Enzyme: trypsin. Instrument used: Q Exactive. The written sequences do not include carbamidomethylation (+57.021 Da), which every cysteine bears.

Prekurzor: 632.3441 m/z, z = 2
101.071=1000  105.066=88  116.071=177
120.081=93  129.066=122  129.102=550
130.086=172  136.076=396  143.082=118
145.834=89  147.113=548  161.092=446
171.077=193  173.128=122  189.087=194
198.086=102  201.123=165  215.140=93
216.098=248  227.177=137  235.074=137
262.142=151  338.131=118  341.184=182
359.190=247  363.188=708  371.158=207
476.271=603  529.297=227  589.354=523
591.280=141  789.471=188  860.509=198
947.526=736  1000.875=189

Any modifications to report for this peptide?
Modifications to report: none.

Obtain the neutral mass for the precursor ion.
In daltons, 1262.674, from (m/z − 1.00728) × 2.

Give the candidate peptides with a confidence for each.
TSQSATVILTDK 99%

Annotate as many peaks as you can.
147.11 → y1
262.14 → y2
363.19 → y3
476.27 → y4
589.35 → y5
789.47 → y7
860.51 → y8
189.09 → b2
129.10 → y1-H2O
130.09 → y1-NH3
529.30 → y10-H2O^2
171.08 → b2-H2O
161.09 → a2
173.13 → int. TV-CO
198.09 → int. SQ-H2O
201.12 → int. TV
215.14 → int. LT
216.10 → int. SQ
227.18 → int. IL
359.19 → int. SATV
101.07 → immonium Q

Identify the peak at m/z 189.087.
The identity of the m/z 189.087 peak is b2: the first 2 residues (TS), charge 1+.

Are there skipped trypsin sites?
Zero.